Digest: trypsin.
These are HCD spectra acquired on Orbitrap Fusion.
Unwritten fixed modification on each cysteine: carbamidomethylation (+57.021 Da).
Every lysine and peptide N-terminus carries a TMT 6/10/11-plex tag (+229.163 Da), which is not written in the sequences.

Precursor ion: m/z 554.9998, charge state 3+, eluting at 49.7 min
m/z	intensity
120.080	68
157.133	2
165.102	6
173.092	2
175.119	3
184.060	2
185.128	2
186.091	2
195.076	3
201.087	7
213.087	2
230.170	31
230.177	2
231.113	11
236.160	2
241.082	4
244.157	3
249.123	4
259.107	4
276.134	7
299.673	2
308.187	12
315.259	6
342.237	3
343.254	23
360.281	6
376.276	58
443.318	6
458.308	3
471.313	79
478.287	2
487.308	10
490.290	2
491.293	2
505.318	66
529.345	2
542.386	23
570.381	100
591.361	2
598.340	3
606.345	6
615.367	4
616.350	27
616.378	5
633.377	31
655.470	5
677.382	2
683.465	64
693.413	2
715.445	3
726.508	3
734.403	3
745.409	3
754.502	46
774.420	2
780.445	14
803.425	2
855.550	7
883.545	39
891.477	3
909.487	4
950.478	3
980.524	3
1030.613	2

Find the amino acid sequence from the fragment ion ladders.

The precursor's neutral mass is 1661.978 Da, given m/z 554.9998 and charge 3+.

Series: y; read from: C-terminus; start: water plus a proton (19.018):
y1 376.276: +357.258 = K(+229.16)
y2 505.318: +129.042 = E
y3 633.377: +128.059 = Q
y4 780.445: +147.068 = F
y5 909.487: +129.042 = E
y6 980.524: +71.037 = A
Step from the last y ion to MH+: 682.46 = a gap (residues unknown)

b ladder, starting at 1.007 for a proton, read from the N-terminus:
b1 343.254: +342.247 = L/I with the terminal +229.16
b2 471.313: +128.059 = Q
b3 570.381: +99.068 = V
b4 683.465: +113.084 = L/I
b5 754.502: +71.037 = A
b6 883.545: +129.043 = E
b7 1030.613: +147.068 = F
The gap from the last b ion to the whole peptide (MH+, less water) is 614.36, which corresponds to a gap (residues unknown)

For the matched peptide, LQVLAEFQEK, the calculated mass is 1661.976 Da. The mass differences alone cannot distinguish L from I.

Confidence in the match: firm
Peak annotations: 376.276 is y1, 505.318 is y2, 633.377 is y3, 780.445 is y4, 909.487 is y5, 980.524 is y6, 343.254 is b1, 471.313 is b2, 570.381 is b3, 683.465 is b4, 754.502 is b5, 883.545 is b6, 1030.613 is b7, 487.308 is y2-H2O, 244.157 is y2-H2O++, 615.367 is y3-H2O, 616.350 is y3-NH3, 308.187 is y3-H2O++, 891.477 is y5-H2O, 315.259 is a1, 443.318 is a2, 542.386 is a3, 655.470 is a4, 726.508 is a5, 855.550 is a6, 157.133 is internal LA-CO, 173.092 is internal AE-CO, 185.128 is internal LA, 201.087 is internal AE, 276.134 is internal FQ, 120.080 is imm(F), 230.170 is cleaved tag